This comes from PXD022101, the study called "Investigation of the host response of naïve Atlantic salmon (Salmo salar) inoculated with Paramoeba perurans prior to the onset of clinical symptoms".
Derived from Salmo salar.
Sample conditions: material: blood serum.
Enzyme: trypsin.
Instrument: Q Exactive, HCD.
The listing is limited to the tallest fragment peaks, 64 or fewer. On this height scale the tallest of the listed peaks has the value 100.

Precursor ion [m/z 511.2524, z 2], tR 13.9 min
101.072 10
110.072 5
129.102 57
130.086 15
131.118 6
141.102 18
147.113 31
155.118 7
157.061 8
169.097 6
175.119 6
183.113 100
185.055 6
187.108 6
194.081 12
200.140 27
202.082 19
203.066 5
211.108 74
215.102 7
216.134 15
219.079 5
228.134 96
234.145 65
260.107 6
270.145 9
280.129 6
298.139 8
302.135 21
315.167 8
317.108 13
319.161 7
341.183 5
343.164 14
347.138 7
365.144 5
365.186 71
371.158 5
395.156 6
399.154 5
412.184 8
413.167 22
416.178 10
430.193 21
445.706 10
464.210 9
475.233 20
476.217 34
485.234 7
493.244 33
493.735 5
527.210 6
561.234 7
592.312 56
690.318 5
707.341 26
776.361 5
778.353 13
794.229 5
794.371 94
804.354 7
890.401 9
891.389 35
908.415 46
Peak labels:
b2	228.134
y7	794.371
b2-NH3	211.108
y3	365.186
y2	234.145
y1-H2O	129.102
y5	592.312
y8	908.415
y8-NH3	891.389
y4-NH3	476.217
y4	493.244
y1	147.113
a2	200.140
y6	707.341
b4-NH3	413.167
b4	430.193
internal SDV	302.135
y4-H2O	475.233
internal NS	202.082
y1-NH3	130.086
y2-H2O	216.134
internal DVQ	343.164
internal NSD	317.108
y8-H2O^2	445.706
imm Q	101.072
internal NSDV	416.178
y8-H2O	890.401
b4-H2O	412.184
b3-NH3	298.139
b3	315.167
internal DV	215.102
internal QMS	347.138
internal SD-H2O	185.055
internal DV-CO	187.108
internal QM	260.107
y6-NH3	690.318
y7-H2O	776.361
internal MS	219.079
internal SD	203.066
Rank 1: LNSDVQMSK
Est. probability: 0.99
Alternatives: nothing close
Modifications: none | Formula: C41H72N12O16S | Precursor mass error: -0.7 ppm | Backbone bonds with an ion: 8 of 8 | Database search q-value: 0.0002 | Observed mass: 1020.490 Da | Order taken from the database: none